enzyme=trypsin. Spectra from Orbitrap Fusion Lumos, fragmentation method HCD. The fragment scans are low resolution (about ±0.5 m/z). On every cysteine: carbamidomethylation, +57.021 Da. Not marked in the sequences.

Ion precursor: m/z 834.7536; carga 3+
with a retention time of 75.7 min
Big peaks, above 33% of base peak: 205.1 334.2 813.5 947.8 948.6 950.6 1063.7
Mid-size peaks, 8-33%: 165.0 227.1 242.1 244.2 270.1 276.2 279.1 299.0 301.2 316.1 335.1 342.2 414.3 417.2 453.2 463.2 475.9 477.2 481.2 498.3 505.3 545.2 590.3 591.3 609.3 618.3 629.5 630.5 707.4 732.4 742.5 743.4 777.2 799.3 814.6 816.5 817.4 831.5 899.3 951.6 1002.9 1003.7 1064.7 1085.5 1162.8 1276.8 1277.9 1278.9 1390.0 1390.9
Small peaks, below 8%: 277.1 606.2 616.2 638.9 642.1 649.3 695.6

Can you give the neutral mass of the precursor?
M = (m/z − 1.00728) × 3 = 2501.239 Da.

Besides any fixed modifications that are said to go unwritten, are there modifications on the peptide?
Yes, it has oxidation on M1.

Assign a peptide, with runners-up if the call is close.
M[Oxidation]GEFQPEDYINVLHALNTLGPK
Certainty: 99%

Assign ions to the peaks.
244.2 -> y2 +PK | 301.2 -> y3 +G | 414.3 -> y4 +L | 629.5 -> y6 +NT | 742.5 -> y7 +L | 813.5 -> y8 +A | 950.6 -> y9 +H | 1063.7 -> y10 +L | 1162.8 -> y11 +V | 1276.8 -> y12 +N | 638.9 -> y12^2+ | 695.6 -> y13^2+ +I | 899.3 -> y16^2+ +EDY | 947.8 -> y17^2+ +P | 205.1 -> b2 +M[Oxidation]G | 334.2 -> b3 +E | 481.2 -> b4 +F | 609.3 -> b5 +Q | 316.1 -> b3-H2O | 463.2 -> b4-H2O | 591.3 -> b5-H2O | 817.4 -> b7-H2O | 453.2 -> a4 | 475.9 -> y9^2+ or b8^2+ | 777.2 -> y14^2+ or b13^2+ | 1085.5 -> y19^2+ or a9 | 743.4 -> y7 M+1 | 814.6 -> y8 M+1 | 951.6 -> y9 M+1 | 1064.7 -> y10 M+1 | 1277.9 -> y12 M+1

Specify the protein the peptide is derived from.
RNA-editing substrate-binding complex 8 protein HEAT repeats domain-containing protein (Tb10.6k15.0150, Q389W4), residues 220 to 241.